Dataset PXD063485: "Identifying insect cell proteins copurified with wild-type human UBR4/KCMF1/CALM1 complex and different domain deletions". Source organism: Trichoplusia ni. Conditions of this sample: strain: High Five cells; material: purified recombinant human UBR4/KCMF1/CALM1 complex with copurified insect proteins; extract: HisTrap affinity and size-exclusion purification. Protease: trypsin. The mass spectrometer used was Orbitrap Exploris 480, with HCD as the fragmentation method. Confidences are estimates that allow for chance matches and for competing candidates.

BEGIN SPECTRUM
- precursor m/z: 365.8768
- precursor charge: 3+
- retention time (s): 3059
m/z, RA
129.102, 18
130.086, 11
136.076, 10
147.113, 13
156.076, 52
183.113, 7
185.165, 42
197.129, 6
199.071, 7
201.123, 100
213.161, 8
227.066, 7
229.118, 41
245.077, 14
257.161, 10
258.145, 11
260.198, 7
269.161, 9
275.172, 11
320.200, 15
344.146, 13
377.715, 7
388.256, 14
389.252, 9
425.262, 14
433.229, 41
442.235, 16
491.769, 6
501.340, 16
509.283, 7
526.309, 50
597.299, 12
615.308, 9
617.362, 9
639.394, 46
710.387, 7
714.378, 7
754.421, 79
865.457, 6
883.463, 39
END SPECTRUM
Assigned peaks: y1 +H (156.076), y2 +I (269.161), y3 +R (425.262), y4 +T (526.309), y5 +L (639.394), y5^2 (320.200), y6 +D (754.421), y6^2 (377.715), y7 +E (883.463), y7^2 (442.235), y8^2 +V (491.769), b2 +IV (213.161), y4-NH3 (509.283), y7-H2O (865.457), y7-H2O^2 (433.229), a2 (185.165), internal VE-CO (201.123), internal ED-H2O (227.066), internal VE (229.118), internal ED (245.077), internal VED (344.146)
Likeliest peptide: IVEDLTRIH
Probability correct: 99%
Monoisotopic mass: 1094.6084 Da
Bond coverage: 8 of 8
Species: Trichoplusia ni
Residues whose order the peaks leave open: none